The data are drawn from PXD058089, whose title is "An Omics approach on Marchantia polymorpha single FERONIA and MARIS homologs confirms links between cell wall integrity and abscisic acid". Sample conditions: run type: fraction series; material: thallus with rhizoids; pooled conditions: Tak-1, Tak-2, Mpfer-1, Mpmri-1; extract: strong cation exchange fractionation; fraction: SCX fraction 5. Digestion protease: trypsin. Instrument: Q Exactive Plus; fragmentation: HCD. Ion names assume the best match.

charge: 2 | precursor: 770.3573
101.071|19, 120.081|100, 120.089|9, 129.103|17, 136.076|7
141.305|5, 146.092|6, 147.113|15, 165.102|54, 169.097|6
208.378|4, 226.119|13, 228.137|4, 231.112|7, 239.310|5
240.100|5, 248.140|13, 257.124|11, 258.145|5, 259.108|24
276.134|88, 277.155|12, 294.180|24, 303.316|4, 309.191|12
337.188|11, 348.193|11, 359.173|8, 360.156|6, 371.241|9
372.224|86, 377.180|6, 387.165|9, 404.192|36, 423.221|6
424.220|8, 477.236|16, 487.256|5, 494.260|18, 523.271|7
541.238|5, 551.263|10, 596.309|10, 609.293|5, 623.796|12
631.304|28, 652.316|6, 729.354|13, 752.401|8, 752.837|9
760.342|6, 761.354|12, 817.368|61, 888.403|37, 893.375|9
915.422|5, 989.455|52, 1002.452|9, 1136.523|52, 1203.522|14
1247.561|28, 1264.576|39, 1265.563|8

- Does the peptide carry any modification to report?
  No, nothing to report.

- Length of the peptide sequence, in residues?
  Residue count: 14.

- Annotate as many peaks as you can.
  147.113 (y1) | 372.224 (y3) | 487.256 (y4) | 631.304 (y6) | 760.342 (y7) | 817.368 (y8) | 888.403 (y9) | 989.455 (y10) | 1136.523 (y11) | 1264.576 (y12) | 276.134 (b2) | 404.192 (b3) | 551.263 (b4) | 652.316 (b5) | 129.103 (y1-H2O) | 258.145 (y2-NH3) | 1247.561 (y12-NH3) | 623.796 (y12-H2O++) | 259.108 (b2-NH3) | 387.165 (b3-NH3) | 248.140 (a2) | 761.354 (precursor-H2O++) | 226.119 (int. PQ) | 257.124 (int. QQ) | 359.173 (int. QFT-H2O) | 377.180 (int. QFT) | 101.071 (imm. Q) | 120.081 (imm. F)

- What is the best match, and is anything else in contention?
  FQQFTAGEGSDPQK, probability 99%

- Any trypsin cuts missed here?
  No missed sites.

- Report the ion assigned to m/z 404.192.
  Identity of m/z 404.192: b3 - the first 3 residues (FQQ), charge 1+.